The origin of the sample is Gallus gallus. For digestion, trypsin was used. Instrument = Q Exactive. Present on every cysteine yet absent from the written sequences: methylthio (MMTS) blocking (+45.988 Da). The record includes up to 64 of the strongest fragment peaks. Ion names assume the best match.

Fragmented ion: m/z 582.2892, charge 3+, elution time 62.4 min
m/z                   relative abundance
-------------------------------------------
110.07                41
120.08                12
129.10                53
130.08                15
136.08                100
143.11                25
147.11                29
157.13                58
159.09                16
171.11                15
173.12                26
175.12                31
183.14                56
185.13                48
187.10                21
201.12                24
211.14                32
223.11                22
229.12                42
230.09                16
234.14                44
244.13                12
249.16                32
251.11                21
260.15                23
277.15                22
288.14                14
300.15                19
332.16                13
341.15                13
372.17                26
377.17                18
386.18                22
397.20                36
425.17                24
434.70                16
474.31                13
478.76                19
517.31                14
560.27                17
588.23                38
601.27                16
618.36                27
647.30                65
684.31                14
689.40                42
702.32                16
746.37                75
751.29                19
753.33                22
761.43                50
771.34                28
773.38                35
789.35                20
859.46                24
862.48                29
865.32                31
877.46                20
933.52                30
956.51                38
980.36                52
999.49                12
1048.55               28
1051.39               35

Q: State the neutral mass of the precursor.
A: 1743.846 Da; that is (m/z − 1.00728) times 3.

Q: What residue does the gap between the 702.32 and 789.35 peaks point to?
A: Delta = 87.03; match: serine (S) (residue mass 87.03).

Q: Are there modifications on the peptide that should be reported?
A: None to report.

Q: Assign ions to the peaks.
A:
y1: 147.11
y2: 234.14
y3: 397.20
y4: 560.27
y5: 647.30
y6: 746.37
y7: 859.46
y8: 956.51
y8(2+): 478.76
b5: 601.27
b6: 702.32
b7: 789.35
b9: 999.49
b6-18: 684.31
b7-18: 771.34
b7-18(2+): 386.18
b8-18(2+): 434.70
H immonium: 110.07
Y immonium: 136.08

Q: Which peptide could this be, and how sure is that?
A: AYHTQTSPLVSYYSK
Probability correct: 0.99
Probable co-eluting peptide: IDATAATALASR [z=2] - y1 175.12, b2 229.12, b3 300.15, y5 517.31, y6 618.36, y7 689.40